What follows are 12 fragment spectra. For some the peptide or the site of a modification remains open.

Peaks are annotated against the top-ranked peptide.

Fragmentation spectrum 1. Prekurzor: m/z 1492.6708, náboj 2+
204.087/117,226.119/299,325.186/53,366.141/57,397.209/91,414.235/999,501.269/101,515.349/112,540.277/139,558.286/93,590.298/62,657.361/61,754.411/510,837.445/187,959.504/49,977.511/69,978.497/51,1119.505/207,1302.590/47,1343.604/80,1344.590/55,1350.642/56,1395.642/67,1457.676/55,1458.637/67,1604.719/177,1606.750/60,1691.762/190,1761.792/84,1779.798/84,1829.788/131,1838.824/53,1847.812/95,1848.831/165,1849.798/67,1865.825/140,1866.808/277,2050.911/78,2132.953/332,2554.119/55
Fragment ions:
* 414.235 = y4
* 501.269 = y5 +S
* 558.286 = y6 +G
* 657.361 = y7 +V
* 754.411 = y8 +P
* 1119.505 = y11 +PST[Phospho]
* 1343.604 = b13
* 1457.676 = b14 +N
* 1604.719 = b15 +F
* 1691.762 = b16 +S
* 1865.825 = b18 +SS
* 397.209 = y4-NH3
* 540.277 = y6-H2O
* 837.445 = y9-H3PO4
* 325.186 = b4-H2O
* 1761.792 = b17-NH3
* 1847.812 = b18-H2O
* 1848.831 = b18-NH3
* 2132.953 = b21-H3PO4
* 2554.119 = b25-NH3
* 226.119 = int(PQ)
Possible peptides:
- ALASIYSPDHSSNNFSSSPST[Phospho]PVGSPQGL [60%]
- ALASIYSPDHSSNNFSSSPS[Phospho]TPVGSPQGL [30%]
Measured neutral mass: 2983.327 Da

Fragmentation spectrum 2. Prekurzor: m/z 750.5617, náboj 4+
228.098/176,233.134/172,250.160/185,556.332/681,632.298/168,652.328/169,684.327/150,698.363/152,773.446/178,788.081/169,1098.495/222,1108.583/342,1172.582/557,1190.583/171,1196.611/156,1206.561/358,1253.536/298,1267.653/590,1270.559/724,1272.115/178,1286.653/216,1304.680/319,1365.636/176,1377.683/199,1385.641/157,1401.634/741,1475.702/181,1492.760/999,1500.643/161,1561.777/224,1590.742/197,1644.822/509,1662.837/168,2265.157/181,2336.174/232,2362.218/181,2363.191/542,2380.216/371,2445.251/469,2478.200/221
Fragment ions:
* 556.332 = y4
* 1365.636 = y11
* 1590.742 = y13 +PQ
* 1196.611 = y10-H3PO4
* 1267.653 = y11-H3PO4
* 1475.702 = y12-H2O
* 698.363 = y12-H3PO4²⁺
* 1492.760 = y13-H3PO4
* 228.098 = b3-H3PO4
Possible peptides:
- SGT[Phospho]PPRQGS[Phospho]ITS[Phospho]PQANEQSVT[Phospho]PQRR [20%]
- S[Phospho]GTPPRQGS[Phospho]ITS[Phospho]PQANEQSVT[Phospho]PQRR [15%]
- SGT[Phospho]PPRQGS[Phospho]ITS[Phospho]PQANEQS[Phospho]VTPQRR [10%]
- SGT[Phospho]PPRQGSIT[Phospho]S[Phospho]PQANEQSVT[Phospho]PQRR [10%]
Measured neutral mass: 2998.218 Da

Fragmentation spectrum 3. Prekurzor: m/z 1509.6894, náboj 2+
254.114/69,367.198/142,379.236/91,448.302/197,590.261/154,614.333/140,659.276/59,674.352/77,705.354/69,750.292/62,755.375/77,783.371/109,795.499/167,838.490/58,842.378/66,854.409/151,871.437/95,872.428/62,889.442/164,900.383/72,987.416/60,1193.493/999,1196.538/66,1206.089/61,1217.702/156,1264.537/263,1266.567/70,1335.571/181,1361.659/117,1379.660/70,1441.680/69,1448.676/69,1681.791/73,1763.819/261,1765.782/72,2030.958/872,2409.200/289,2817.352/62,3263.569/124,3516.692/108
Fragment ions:
* 590.261 = y5
* 750.292 = y6 +C[Carbamidomethyl]
* 1193.493 = y11
* 1264.537 = y12 +A
* 1335.571 = y13 +A
* 1448.676 = y14 +L
* 1763.819 = y17 +PAF
* 2030.958 = y20 +PGL
* 2409.200 = y24
* 987.416 = b9
* 889.442 = b9-H3PO4
* 379.236 = int(PPLA)
Possible peptides:
- QEPSS[Phospho]PPLAPGLPAFLAAPGTTSC[Carbamidomethyl]PEC[Carbamidomethyl]GK with an M+1 precursor [65%]
- QEPS[Phospho]SPPLAPGLPAFLAAPGTTSC[Carbamidomethyl]PEC[Carbamidomethyl]GK with an M+1 precursor [25%]
Measured neutral mass: 3017.364 Da (M+1 peak)

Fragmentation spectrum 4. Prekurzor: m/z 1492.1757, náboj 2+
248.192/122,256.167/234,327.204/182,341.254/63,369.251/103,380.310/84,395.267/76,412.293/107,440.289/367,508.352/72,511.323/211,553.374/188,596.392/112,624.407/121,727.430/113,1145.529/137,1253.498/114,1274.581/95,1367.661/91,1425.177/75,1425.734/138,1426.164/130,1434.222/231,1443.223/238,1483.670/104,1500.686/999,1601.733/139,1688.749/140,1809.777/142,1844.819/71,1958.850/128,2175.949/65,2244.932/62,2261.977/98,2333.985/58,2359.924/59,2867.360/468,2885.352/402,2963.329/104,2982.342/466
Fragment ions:
* 2359.924 = y20
* 256.167 = b3 +LAA
* 369.251 = b4 +L
* 440.289 = b5 +A
* 553.374 = b6 +L
* 624.407 = b7 +A
* 341.254 = a4
* 412.293 = a5
* 1483.670 = precursor-NH3²⁺
Possible peptides:
- LAALALASSENSSSTPEEC[Carbamidomethyl]EEM[Oxidation]SEKPK[Lactyl] [30%]
- LAALALASSENSSSTPEEC[Carbamidomethyl]EEM[Oxidation]SEK[Lactyl]PK [10%]
Measured neutral mass: 2982.337 Da

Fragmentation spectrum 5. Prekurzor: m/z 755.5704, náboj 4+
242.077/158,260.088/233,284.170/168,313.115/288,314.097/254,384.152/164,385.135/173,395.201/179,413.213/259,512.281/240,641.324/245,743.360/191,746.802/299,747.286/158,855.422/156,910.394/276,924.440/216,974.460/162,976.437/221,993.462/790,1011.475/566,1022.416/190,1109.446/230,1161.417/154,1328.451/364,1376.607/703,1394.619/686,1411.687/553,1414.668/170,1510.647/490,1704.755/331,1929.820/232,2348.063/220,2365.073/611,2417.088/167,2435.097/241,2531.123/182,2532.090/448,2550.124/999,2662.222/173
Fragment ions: -
Possible peptides: no peptide assigned
Measured neutral mass: 3018.252 Da

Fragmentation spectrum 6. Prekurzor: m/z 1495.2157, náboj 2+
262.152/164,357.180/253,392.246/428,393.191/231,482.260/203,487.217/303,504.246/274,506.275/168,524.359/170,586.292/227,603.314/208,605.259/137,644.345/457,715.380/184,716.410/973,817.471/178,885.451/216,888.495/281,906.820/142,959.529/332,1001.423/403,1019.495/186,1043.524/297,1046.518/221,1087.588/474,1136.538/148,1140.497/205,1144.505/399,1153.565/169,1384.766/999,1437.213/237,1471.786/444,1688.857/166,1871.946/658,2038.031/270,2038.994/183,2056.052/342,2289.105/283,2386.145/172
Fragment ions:
* 262.152 = y2 +SR
* 393.191 = y3 +M
* 506.275 = y4 +I
* 716.410 = y6 +PI
* 817.471 = y7 +T
* 888.495 = y8 +A
* 959.529 = y9 +A
* 1087.588 = y11 +GA
* 1384.766 = y14 +PSL
* 1471.786 = y15 +S
* 1871.946 = y19
* 2056.052 = y21 +PS
* 2386.145 = y23 +YS[Phospho]
* 357.180 = b3 +QEV
* 504.246 = b4 +F
* 603.314 = b5 +V
* 2038.031 = y21-H2O
* 2038.994 = y21-NH3
* 487.217 = b4-NH3
* 586.292 = b5-NH3
* 1019.495 = b9-H3PO4
Possible peptides:
- QEVFVYS[Phospho]PSPSSESPSLGAAATPIIMSR with an M+1 precursor [55%]
- QEVFVYSPS[Phospho]PSSESPSLGAAATPIIMSR with an M+1 precursor [40%]
Measured neutral mass: 2988.417 Da (M+1 peak)

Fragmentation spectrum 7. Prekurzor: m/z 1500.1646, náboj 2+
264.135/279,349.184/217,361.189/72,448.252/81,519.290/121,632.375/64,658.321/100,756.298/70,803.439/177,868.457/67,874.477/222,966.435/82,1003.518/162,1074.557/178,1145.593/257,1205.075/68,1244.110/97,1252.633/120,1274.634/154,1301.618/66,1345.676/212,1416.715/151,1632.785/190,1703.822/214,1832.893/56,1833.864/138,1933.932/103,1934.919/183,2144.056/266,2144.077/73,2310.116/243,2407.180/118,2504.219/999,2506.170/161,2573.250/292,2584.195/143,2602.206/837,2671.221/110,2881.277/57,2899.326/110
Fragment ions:
* 349.184 = y3 +SSR
* 448.252 = y4 +V
* 519.290 = y5 +A
* 632.375 = y6 +L
* 803.439 = y8 +GN
* 874.477 = y9 +A
* 1003.518 = y10 +E
* 1074.557 = y11 +A
* 1145.593 = y12 +A
* 1274.634 = y13 +E
* 1345.676 = y14 +A
* 1416.715 = y15 +A
* 1632.785 = y17 +SE
* 1703.822 = y18 +A
* 2144.056 = y22
* 2602.206 = y26
* 1301.618 = y26²⁺
* 2310.116 = y24-H3PO4
* 2407.180 = y25-H3PO4
* 2504.219 = y26-H3PO4
* 2584.195 = y26-H2O
* 2671.221 = y27-H3PO4
* 756.298 = b7-H3PO4
* 966.435 = b9-H3PO4
Possible peptides:
- LDS[Phospho]PPPS[Phospho]PITEASEAAEAAEAGNLAVSSR with an M+2 precursor [99%]
Molecular formula: C119H195N33O53P2 | Monoisotopic mass: 2996.3053 Da | Matched intensity: 73% | Measured neutral mass: 2998.315 Da (M+2 peak)

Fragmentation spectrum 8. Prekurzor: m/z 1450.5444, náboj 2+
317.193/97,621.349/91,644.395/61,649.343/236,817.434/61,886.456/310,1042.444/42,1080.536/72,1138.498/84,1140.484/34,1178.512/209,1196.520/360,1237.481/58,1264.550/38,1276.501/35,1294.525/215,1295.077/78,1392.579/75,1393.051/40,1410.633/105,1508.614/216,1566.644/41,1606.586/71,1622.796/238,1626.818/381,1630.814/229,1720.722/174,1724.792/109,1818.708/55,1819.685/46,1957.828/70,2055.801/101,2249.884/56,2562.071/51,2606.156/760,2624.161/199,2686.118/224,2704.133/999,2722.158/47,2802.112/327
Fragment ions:
* 317.193 = y3 +AAR
* 1237.481 = y11
* 649.343 = b8
* 817.434 = b10 +PA
* 1138.498 = b13 +S[Phospho]PG
* 1606.586 = b17
* 1042.444 = y10-H3PO4
* 1196.520 = y12-H3PO4
* 1276.501 = y12-H2O
* 1818.708 = y18-H3PO4
* 886.456 = b11-H3PO4
* 1264.550 = b15-H3PO4
* 1508.614 = b17-H3PO4
* 621.349 = a8
Possible peptides:
- AAAAGLGHPAS[Phospho]PGGS[Phospho]EDGPPGS[Phospho]EEEDAAR [90%]
Molecular formula: C108H169N34O54P3 | Monoisotopic mass: 2899.0736 Da | Matched intensity: 26% | Measured neutral mass: 2899.074 Da

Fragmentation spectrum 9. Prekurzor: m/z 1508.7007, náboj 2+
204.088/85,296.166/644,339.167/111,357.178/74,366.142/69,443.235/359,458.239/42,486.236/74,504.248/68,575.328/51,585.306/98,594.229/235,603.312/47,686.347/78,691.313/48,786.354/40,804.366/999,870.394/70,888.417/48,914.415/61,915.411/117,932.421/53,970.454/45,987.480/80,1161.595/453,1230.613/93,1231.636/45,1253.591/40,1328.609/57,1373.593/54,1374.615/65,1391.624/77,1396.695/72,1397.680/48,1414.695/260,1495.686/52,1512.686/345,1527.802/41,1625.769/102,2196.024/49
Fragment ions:
* 357.178 = b3 +ELN
* 504.248 = b4 +F
* 603.312 = b5 +V
* 1391.624 = b12
* 804.366 = y13-NH3²⁺
* 932.421 = y15-H2O²⁺
* 339.167 = b3-H2O
* 486.236 = b4-H2O
* 585.306 = b5-H2O
* 686.347 = b6-H2O
* 888.417 = b8-H2O
* 987.480 = b9-H2O
* 1374.615 = b12-NH3
Possible peptides:
- ELNFVTDSVEQELPSS[Phospho]PKQPIC[Carbamidomethyl]FDR with an M+1 precursor [30%]
- ELNFVTDSVEQELPS[Phospho]SPKQPIC[Carbamidomethyl]FDR with an M+1 precursor [20%]
Measured neutral mass: 3015.387 Da (M+1 peak)

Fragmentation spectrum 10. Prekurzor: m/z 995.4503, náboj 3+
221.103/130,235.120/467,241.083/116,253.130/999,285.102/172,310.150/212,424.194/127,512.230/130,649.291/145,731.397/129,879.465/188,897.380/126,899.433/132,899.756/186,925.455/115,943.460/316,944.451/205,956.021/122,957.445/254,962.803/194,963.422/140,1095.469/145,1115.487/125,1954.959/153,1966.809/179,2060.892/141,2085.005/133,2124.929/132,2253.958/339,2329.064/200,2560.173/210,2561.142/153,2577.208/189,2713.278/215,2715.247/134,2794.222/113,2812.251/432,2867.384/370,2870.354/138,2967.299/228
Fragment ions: -
Possible peptides: unidentified
Measured neutral mass: 2983.329 Da

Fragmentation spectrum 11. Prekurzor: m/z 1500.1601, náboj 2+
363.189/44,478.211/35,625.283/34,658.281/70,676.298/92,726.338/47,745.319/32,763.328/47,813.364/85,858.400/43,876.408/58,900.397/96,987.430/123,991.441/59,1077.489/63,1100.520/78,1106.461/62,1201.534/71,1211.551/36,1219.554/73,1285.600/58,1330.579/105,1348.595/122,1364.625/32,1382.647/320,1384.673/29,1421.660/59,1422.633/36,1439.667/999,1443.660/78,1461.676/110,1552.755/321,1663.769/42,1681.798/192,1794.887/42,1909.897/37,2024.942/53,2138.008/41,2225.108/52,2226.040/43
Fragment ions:
* 363.189 = y3 +SEK
* 478.211 = y4 +D
* 625.283 = y5 +F
* 726.338 = y6 +T
* 813.364 = y7 +S
* 900.397 = y8 +S
* 987.430 = y9 +S
* 1100.520 = y10 +L
* 1285.600 = y12 +GQ
* 1382.647 = y13 +P
* 1439.667 = y14 +G
* 1552.755 = y15 +I
* 1681.798 = y16 +E
* 1794.887 = y17 +L
* 1909.897 = y18 +D
* 2024.942 = y19 +D
* 2138.008 = y20 +L
* 1211.551 = y11-NH3
* 1364.625 = y13-H2O
* 1421.660 = y14-H2O
* 1422.633 = y14-NH3
* 1663.769 = y16-H2O
* 676.298 = b6-H3PO4
* 763.328 = b7-H3PO4
* 876.408 = b8-H3PO4
* 991.441 = b9-H3PO4
* 1106.461 = b10-H3PO4
* 1219.554 = b11-H3PO4
* 1348.595 = b12-H3PO4
* 1461.676 = b13-H3PO4
Possible peptides:
- ISENS[Phospho]YSLDDLEIGPGQLSSSTFDSEK with an M+1 precursor [50%]
- IS[Phospho]ENSYSLDDLEIGPGQLSSSTFDSEK with an M+1 precursor [30%]
- ISENSYS[Phospho]LDDLEIGPGQLSSSTFDSEK with an M+1 precursor [15%]
Measured neutral mass: 2998.306 Da (M+1 peak)

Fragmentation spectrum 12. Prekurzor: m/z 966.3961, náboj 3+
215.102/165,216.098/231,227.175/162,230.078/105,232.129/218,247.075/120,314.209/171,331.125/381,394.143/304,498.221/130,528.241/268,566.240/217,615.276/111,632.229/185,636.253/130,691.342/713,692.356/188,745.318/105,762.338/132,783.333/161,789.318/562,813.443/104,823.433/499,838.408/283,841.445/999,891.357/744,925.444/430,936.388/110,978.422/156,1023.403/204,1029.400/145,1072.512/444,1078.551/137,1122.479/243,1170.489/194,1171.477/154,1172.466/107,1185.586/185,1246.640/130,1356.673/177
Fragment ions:
* 232.129 = y2 +VN
* 227.175 = b2 +LL
* 314.209 = b3 +S
* 841.445 = b10
* 215.102 = y2-NH3
* 1023.403 = y9-H3PO4
* 823.433 = b10-H2O
* 1078.551 = b13-H3PO4
* 1246.640 = b15-H3PO4
* 813.443 = a10
* 216.098 = int(AGS)
Possible peptides:
- LLSPAGSSGAPAS[Phospho]PAC[Carbamidomethyl]SSPPSS[Phospho]EFM[Oxidation]DVN with an M+1 precursor [25%]
- LLSPAGSSGAPAS[Phospho]PAC[Carbamidomethyl]SS[Phospho]PPSSEFM[Oxidation]DVN with an M+1 precursor [25%]
- LLSPAGSSGAPAS[Phospho]PAC[Carbamidomethyl]SSPPS[Phospho]SEFM[Oxidation]DVN with an M+1 precursor [20%]
- LLSPAGSSGAPASPAC[Carbamidomethyl]SS[Phospho]PPSS[Phospho]EFM[Oxidation]DVN with an M+1 precursor [5%]
Measured neutral mass: 2896.166 Da (M+1 peak)

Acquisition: Biological source: Homo sapiens. The digesting enzyme was trypsin. Spectra from Q Exactive HF-X. Peaks come from MaxQuant's processed lists, in which most multiply charged fragments are given as 1+.